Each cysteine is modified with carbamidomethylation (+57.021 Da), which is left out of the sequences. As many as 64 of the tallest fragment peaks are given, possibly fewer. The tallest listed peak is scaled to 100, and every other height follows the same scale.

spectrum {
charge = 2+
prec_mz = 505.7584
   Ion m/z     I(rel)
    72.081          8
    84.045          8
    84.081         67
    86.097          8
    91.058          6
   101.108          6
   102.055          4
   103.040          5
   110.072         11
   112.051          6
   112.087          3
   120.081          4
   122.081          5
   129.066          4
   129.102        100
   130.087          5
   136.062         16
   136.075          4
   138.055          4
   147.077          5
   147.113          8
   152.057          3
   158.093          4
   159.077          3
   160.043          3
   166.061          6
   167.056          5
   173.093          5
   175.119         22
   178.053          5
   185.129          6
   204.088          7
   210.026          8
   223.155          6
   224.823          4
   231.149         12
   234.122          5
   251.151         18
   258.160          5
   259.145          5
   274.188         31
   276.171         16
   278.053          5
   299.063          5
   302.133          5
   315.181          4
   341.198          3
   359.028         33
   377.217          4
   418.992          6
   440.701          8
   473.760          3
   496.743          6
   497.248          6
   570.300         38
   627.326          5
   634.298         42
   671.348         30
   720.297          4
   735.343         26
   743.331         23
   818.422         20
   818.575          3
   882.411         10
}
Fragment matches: 175.119 (y1); 634.298 (y5); 735.343 (y6); 882.411 (y7); 276.171 (b2); 377.217 (b3); 158.093 (y1-NH3); 570.300 (y5-CH4SO); 671.348 (y6-CH4SO); 258.160 (b2-H2O); 259.145 (b2-NH3); 101.108 (a1); 473.760 (p-CH4SO++); 497.248 (p-NH3++); 84.045 (imm(Q-NH3)); 84.081 (imm(K-NH3)); 112.087 (imm(R-NH3)); 120.081 (imm(F))
First choice: KFTPSM[Oxidation]QR
Confidence: secure
PTMs: oxidation on M6
Molecular formula: C43H71N13O13S
Explained intensity: 39%
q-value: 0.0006
Order taken from the database: P4-Q7

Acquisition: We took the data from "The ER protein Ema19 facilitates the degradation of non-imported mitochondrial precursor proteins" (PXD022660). Species in the dataset: Chlamydomonas reinhardtii and Saccharomyces cerevisiae. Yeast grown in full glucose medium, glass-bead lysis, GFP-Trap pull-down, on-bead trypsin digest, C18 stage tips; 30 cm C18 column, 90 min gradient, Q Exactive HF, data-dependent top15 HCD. Recorded for this sample: material: cell lysate; medium: full medium with 2% glucose; extract: GFP-Trap co-immunoprecipitation, on-bead tryptic digest. Proteins were proteolysed with trypsin. MS instrument: Q Exactive HF. The software merged each recognised isotope cluster into one peak at charge 1.